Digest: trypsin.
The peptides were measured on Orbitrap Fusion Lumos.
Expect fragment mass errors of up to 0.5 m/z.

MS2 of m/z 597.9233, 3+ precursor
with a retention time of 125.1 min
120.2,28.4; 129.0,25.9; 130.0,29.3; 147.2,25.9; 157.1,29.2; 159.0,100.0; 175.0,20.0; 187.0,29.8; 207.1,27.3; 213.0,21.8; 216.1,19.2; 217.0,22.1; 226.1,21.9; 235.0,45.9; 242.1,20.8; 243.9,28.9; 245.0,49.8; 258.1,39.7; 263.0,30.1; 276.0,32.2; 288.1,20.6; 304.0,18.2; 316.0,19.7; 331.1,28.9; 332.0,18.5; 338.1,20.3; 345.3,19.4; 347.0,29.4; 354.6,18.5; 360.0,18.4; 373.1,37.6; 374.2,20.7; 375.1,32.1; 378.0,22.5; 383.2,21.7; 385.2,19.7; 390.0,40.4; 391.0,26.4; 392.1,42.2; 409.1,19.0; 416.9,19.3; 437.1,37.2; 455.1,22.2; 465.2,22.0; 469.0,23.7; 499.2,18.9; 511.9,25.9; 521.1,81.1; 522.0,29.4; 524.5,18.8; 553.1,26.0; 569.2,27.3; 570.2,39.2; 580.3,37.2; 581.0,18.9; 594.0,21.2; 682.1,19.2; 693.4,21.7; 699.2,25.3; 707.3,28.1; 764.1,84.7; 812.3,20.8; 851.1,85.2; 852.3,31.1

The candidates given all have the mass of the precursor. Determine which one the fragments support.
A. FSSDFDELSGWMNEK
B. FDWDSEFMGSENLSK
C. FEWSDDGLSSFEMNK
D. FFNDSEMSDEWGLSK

The answer is FSSDFDELSGWMNEK, option A.

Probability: 0.99
Assigned peaks: 159.0 Imm-W, 851.1 y_7, 764.1 y_6, 521.1 y_4, 235.0 b_2, 390.0 y_3, 437.1 b_4, 276.0 y_2, 852.3 y_7 iso1, 522.0 y_4 iso1, 130.0 y_1-NH3, 707.3 y_5, 207.1 a_2, 129.0 y_1-H2O, 147.2 y_1, 699.2 b_6, 217.0 b_2-H2O, 304.0 b_3-H2O